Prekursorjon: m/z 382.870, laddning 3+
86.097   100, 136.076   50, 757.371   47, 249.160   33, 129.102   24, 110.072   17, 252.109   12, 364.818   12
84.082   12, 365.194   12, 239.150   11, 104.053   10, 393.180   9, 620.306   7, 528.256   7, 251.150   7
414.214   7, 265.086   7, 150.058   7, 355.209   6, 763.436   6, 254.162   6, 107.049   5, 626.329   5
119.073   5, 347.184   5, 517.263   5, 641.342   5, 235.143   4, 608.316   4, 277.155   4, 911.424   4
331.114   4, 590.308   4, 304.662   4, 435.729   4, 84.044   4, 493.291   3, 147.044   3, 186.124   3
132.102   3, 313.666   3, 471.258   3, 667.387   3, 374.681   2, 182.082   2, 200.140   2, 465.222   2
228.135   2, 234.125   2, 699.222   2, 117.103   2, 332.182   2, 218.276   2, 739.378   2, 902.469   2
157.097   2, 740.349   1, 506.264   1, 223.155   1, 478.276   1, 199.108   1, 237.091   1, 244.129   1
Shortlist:
1. IYIHNIKDM 99%
Molecular formula: C52H83N13O14S | Theoretical neutral mass: 1145.5903 Da | Bonds covered: 8 of 8 | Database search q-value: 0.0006 | From protein: WD repeat domain phosphoinositide-interacting protein 1 (WIPI1, Q5MNZ9) | Residues: 121-129 | Taxon: Homo sapiens
Ions assigned: {"imm. K-NH3": 84.082, "imm. L/I": 86.097, "imm. M": 104.053, "imm. H": 110.072, "imm. Y": 136.076, "y1+": 150.058, "int. NI-CO": 200.140, "int. IH-CO": 223.155, "int. NI": 228.135, "int. KD": 244.129, "a2+": 249.160, "int. IH": 251.150, "int. HN": 252.109, "y2+": 265.086, "b2+": 277.155, "int. IHN": 365.194, "y3+": 393.180, "int. YIH": 414.214, "y7++": 435.729, "int. NIKD": 471.258, "int. IHNI": 478.276, "int. HNIK": 493.291, "y4+": 506.264, "y8++": 517.263, "int. YIHN": 528.256, "y5+": 620.306, "b5+": 641.342, "y6+": 757.371}

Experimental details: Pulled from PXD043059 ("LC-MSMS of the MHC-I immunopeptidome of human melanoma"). Organism(s): Homo sapiens. Experimental condition: extract: MHC class I immunoprecipitated peptides. The peptides were not produced by a protease digestion step. Instrument for these spectra: orbitrap.